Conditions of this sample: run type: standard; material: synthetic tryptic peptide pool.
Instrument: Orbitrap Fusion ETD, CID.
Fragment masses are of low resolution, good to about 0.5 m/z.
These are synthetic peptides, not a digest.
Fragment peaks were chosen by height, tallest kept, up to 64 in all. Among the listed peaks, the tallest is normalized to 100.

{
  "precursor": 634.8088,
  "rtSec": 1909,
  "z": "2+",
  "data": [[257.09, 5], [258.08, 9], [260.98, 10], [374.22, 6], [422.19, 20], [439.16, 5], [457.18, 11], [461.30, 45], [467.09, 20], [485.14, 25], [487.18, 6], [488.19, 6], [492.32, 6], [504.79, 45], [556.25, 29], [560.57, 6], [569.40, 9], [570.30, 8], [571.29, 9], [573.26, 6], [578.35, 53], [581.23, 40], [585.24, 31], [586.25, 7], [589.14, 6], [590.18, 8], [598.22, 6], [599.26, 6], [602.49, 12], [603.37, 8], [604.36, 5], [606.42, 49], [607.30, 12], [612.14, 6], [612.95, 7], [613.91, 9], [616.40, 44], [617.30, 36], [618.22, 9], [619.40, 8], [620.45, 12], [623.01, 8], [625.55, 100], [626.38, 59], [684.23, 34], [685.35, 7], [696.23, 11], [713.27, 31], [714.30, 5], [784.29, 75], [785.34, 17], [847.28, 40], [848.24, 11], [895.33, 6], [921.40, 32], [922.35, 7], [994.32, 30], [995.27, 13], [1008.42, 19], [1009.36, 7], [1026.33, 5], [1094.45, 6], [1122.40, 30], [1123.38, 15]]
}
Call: (ac)-AFSHAQYFQK
Reliability: 0.85
Next best: -
Mods: acetylation on the N-terminus | Chemical formula: C60H81N15O16 | Calculated monoisotopic mass: 1267.5986 Da | Explained intensity: 66% | Cleavages seen: 9 of 9 | Order not shown by the fragments: none
Peak labels: y(3) (422.19); y(4) (585.24); y(5) (713.27); y(6) (784.29); y(7) (921.40); y(7)++ (461.30); y(8) (1008.42); y(8)++ (504.79); y(9)++ (578.35); b(2) (260.98); b(4) (485.14); b(5) (556.25); b(6) (684.23); b(7) (847.28); b(8) (994.32); b(9) (1122.40); y(2)-H2O (257.09); y(2)-NH3 (258.08); y(5)-NH3 (696.23); y(9)-H2O++ (569.40); b(4)-H2O (467.09); a(4) (457.18); a(9) (1094.45); precursor-H2O++ (625.55); y(4) M+1 (586.25); b(6) M+1 (685.35); y(5) M+1 (714.30); y(6) M+1 (785.34); b(7) M+1 (848.24); y(7) M+1 (922.35); b(8) M+1 (995.27); y(8) M+1 (1009.36); b(9) M+1 (1123.38)